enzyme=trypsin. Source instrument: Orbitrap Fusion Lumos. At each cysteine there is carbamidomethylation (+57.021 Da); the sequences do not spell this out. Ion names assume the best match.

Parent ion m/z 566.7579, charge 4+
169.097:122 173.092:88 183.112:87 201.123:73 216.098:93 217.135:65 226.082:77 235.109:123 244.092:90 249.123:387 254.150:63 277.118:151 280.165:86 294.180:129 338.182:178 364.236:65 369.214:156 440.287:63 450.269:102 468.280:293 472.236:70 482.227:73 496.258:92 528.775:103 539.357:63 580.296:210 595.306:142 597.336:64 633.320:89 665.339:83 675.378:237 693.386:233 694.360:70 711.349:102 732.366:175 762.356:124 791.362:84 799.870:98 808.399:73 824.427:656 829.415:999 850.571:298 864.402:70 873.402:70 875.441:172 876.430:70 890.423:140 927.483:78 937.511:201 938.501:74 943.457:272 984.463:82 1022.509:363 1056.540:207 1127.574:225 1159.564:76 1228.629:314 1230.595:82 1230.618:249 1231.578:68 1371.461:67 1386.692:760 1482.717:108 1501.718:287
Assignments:
1386.692,y(12)
249.123,a(2)
1022.509,y(8)
1501.718,y(13)
1230.618,y(10)
580.296,y(9) 2+
875.441,y(7)
277.118,b(2)
294.180,y(2)
762.356,y(6)
799.870,y(14)-NH3 2+
496.258,y(4)
633.320,y(5)
183.112,y(3) 2+
665.339,y(11) 2+
1159.564,y(9)
808.399,y(14) 2+
864.402,y(15)-NH3 2+
Match: FENEENN[+0.9840]GVAHFLEHMAFK, moderate; else FENEEN[+0.9840]NGVAHFLEHMAFK, very weak